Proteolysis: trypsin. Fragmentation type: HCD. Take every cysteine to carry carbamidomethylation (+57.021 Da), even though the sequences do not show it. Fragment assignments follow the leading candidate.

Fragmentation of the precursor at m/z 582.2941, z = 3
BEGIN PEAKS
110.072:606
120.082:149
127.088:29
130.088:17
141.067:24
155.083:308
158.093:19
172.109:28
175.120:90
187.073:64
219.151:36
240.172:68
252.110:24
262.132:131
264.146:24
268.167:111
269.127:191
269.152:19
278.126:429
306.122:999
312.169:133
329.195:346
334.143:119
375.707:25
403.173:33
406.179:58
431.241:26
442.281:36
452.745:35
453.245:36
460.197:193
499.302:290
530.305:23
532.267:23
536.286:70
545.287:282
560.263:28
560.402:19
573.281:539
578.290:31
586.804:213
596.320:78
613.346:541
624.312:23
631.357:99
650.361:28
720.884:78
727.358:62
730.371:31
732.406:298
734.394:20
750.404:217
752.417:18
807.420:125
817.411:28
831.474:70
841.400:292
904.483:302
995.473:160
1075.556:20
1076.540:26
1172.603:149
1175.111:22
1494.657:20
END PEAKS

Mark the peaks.
- y1 +R, 175.120
- y3 +PG, 329.195
- y4 +L, 442.281
- y5 +G, 499.302
- y6 +N, 613.346
- y7 +H, 750.404
- y7^2, 375.707
- y8 +G, 807.420
- y9 +P, 904.483
- y9^2, 452.745
- y11 +GN, 1075.556
- y12 +P, 1172.603
- y12^2, 586.804
- b3 +(pyro)-QGH, 306.122
- b4 +P, 403.173
- b5 +G, 460.197
- b6 +I, 573.281
- b8 +PG, 727.358
- b9 +N, 841.400
- b11 +PG, 995.473
- y1-NH3, 158.093
- y3-NH3, 312.169
- y6-NH3, 596.320
- y12-NH3^2, 578.290
- a2, 141.067
- a3, 278.126
- a6, 545.287
- int PG-CO, 127.088
- int PG, 155.083
- int HN, 252.110
- int PGI, 268.167
- int PGN, 269.127
- int PGIPGN, 536.286
- int PGNPGH, 560.263
- imm(H), 110.072
- y9^2 isotope, 453.245

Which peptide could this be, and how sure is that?
(pyro)-QGHPGIPGNPGHNGLPGR
Est. probability: 99%

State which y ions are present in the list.
y1, y3, y4, y5, y6, y7, y8, y9, y11 and y12.